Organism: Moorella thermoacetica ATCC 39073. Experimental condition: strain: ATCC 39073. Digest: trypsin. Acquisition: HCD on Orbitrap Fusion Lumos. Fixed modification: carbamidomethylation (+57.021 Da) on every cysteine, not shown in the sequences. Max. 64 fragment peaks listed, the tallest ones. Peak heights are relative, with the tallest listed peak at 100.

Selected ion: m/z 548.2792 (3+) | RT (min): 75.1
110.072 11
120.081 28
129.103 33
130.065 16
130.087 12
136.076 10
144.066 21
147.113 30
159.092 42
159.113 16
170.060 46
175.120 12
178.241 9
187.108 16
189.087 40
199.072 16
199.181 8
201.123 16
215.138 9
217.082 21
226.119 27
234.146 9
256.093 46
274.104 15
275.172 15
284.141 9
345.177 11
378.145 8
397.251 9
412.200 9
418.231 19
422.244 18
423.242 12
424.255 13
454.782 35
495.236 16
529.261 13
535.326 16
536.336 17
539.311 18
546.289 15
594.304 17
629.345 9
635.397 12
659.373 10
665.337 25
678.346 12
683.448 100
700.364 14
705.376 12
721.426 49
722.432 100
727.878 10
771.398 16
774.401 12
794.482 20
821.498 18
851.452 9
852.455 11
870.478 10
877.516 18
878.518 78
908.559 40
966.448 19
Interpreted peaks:
mz,ion
110.072,imm. H
120.081,imm. F
129.103,y1-H2O
130.087,y1-NH3
147.113,y1
159.092,imm. W
201.123,a2
418.231,y4
495.236,b4-H2O
529.261,y5-NH3
546.289,y5
594.304,b5-H2O
659.373,y6
665.337,b6-H2O
774.401,y7
966.448,b8-H2O
Peptide matches:
- EVFHVAWDLQAAEK | 0.90
Mods: none
Chemical formula: C76H111N19O22
Error: +0.4 ppm
Backbone bonds with an ion: 5 of 13
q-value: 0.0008
Measured neutral mass: 1641.816 Da
Stretches of unproven order: E1-W7, A11-E13
Likely co-fragmented peptide: DTGVSVLFGAK [z=2] - b2 217.082, b3 274.104, y3 275.172, y4 422.244, y5 535.326, y7 721.426, y9 877.516